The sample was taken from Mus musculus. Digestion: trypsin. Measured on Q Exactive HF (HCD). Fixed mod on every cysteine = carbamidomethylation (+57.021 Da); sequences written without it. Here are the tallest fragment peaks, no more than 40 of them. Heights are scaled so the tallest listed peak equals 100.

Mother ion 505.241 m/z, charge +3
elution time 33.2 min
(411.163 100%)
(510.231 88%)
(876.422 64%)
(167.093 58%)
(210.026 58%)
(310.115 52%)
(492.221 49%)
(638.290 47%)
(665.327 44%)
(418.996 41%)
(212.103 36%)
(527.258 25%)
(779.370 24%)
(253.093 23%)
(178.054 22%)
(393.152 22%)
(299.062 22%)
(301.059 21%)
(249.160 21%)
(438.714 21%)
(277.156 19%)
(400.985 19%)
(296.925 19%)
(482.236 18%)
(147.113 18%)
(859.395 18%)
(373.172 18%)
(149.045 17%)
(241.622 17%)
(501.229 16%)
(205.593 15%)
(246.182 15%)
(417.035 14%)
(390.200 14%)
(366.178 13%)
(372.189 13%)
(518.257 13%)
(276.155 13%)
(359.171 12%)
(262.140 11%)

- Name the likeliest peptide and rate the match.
  GHDTVQPNFQQDK
Probability correct: 99%
Competing matches: none found

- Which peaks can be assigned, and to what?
  411.16	b4
510.23	b5
876.42	y7
167.09	a2
310.12	b3
492.22	b5-18
638.29	b6
665.33	y5
212.10	internal PN
779.37	y6
253.09	internal HD
393.15	b4-18
438.71	y7^2
482.24	a5
147.11	y1
859.40	y7-17
373.17	y3-17
501.23	y4-17
390.20	y3
372.19	y3-18
518.26	y4
359.17	b7-18^2
262.14	y2

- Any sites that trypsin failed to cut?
  There are none.

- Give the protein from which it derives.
  Prostaglandin-H2 D-isomerase (Ptgds, O09114), residues 26 to 38.

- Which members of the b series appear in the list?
  b3, b4, b5 and b6.

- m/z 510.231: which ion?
  m/z: 510.231 | Ion: b5 | Description: the first 5 residues (GHDTV), charge 1+